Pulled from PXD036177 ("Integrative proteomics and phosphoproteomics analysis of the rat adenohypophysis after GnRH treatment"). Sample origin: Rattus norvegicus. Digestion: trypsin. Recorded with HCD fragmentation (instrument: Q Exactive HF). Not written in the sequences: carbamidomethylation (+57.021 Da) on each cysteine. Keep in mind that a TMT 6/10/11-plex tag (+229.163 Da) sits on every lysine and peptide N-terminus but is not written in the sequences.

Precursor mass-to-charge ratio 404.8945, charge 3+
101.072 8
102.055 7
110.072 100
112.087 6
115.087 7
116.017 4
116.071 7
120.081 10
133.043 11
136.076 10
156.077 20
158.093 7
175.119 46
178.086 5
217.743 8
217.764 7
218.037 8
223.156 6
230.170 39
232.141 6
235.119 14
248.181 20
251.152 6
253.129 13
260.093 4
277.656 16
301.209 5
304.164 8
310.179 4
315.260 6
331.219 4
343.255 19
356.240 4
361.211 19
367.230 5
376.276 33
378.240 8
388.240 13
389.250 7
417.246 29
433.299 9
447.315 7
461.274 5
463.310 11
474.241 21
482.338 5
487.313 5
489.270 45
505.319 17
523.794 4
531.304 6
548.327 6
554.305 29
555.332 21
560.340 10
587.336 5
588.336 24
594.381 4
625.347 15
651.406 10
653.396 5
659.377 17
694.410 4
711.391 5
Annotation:
* 175.119 = y1
* 304.164 = y2
* 417.246 = y3
* 554.305 = y4
* 277.656 = y4++
* 625.347 = y5
* 361.211 = b1
* 489.270 = b2
* 588.336 = b3
* 659.377 = b4
* 158.093 = y1-NH3
* 461.274 = a2
* 560.340 = a3
* 223.156 = int(HL-CO)
* 251.152 = int(HL)
* 101.072 = imm(Q)
* 102.055 = imm(E)
* 110.072 = imm(H)
* 112.087 = imm(R-NH3)
* 230.170 = intact tag
First choice: MQVAHLER (0.99)
Elemental formula: C49[13C]4H90N15[15N]O14S
Theoretical neutral mass: 1211.6648 Da
Share of listed intensity explained: 52%
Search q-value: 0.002
Source protein: RNA helicase (Dhx15, D3ZD97)
Protein positions: 700-707
Species: Rattus norvegicus
Neutral mass: 1211.662 Da
Peptide ends: one end was not made by the enzyme
Stretches of unproven order: none